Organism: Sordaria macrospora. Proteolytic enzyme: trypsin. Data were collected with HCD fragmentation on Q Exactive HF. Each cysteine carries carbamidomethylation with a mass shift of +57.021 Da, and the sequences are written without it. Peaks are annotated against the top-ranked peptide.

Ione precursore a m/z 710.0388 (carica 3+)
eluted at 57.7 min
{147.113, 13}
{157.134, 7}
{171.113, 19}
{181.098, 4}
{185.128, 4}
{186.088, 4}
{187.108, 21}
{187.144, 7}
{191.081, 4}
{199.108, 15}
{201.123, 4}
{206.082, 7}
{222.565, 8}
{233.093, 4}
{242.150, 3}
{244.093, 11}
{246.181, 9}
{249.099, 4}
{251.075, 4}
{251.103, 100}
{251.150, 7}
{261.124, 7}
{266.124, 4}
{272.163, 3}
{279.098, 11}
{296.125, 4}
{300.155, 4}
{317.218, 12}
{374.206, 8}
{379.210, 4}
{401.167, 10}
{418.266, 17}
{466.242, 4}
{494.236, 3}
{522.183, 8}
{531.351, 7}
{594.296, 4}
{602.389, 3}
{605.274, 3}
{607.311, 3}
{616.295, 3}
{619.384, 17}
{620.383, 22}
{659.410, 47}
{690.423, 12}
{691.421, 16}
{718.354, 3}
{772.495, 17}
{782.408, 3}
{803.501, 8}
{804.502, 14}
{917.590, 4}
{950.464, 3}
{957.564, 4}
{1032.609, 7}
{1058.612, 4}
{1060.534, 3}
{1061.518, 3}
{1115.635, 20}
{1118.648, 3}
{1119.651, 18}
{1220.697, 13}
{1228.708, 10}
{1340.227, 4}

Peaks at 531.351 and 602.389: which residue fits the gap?
Between the peaks lies a gap of 71.038, matching alanine (A), for which the residue mass is 71.037.

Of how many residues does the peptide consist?
Number of residues: 20.

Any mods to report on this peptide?
No, there is none to report.

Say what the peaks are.
147.113 y1; 157.134 AL-CO internal; 171.113 LG internal; 185.128 AL internal; 186.088 GQ internal; 201.123 y4-NH3++; 242.150 IQ internal; 244.093 QD internal; 251.103 a2; 251.150 HL internal; 266.124 QH internal; 272.163 LGT internal; 279.098 b2; 317.218 y3; 379.210 IQH internal; 418.266 y4; 494.236 DIQH internal; 522.183 b4; 531.351 y5; 602.389 y6; 659.410 y7; 772.495 y8; 957.564 y10; 1058.612 y11; 1115.635 y12; 1228.708 y13

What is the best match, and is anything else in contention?
DYQDIQHLGTGQIGALTGLK
Certainty: very high
Likely interfering peptide: TPTSDLLAPYLVK (2+, m/z 709.40): 199.108 b2; 246.181 y2; 300.155 b3; 619.384 y5; 803.501 y7; 1118.648 y10